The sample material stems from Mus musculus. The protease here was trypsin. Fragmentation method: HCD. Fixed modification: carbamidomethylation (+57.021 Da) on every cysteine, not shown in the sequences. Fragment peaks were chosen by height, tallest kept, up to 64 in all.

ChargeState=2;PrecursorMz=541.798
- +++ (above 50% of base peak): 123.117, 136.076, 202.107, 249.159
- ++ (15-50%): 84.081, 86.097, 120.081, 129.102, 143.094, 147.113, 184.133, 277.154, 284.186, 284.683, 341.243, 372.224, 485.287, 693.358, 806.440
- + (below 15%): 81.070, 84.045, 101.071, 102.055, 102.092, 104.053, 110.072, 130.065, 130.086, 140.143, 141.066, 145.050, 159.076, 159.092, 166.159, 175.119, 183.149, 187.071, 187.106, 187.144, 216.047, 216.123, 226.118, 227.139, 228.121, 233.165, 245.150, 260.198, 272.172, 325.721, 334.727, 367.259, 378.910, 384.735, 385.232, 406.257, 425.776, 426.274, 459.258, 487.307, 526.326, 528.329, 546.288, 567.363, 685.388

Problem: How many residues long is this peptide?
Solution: It contains 9 residues.

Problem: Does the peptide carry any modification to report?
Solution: None.

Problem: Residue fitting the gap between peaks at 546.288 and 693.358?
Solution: The gap amounts to 147.070; the matching residue is phenylalanine (F) at residue mass 147.068.

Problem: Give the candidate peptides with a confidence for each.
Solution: YLLFSSPQK
Assignment confidence: 99%
Next best: none found

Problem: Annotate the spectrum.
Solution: [(136.076, "immonium Y"), (249.159, "a2"), (86.097, "immonium L/I"), (277.154, "b2"), (120.081, "immonium F"), (372.224, "y3"), (806.440, "y7"), (84.081, "immonium K-NH3"), (693.358, "y6"), (129.102, "y1-H2O"), (147.113, "y1"), (546.288, "y5"), (130.086, "y1-NH3"), (459.258, "y4"), (84.045, "immonium Q-NH3"), (101.071, "immonium Q")]

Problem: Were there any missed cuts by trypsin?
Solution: Zero.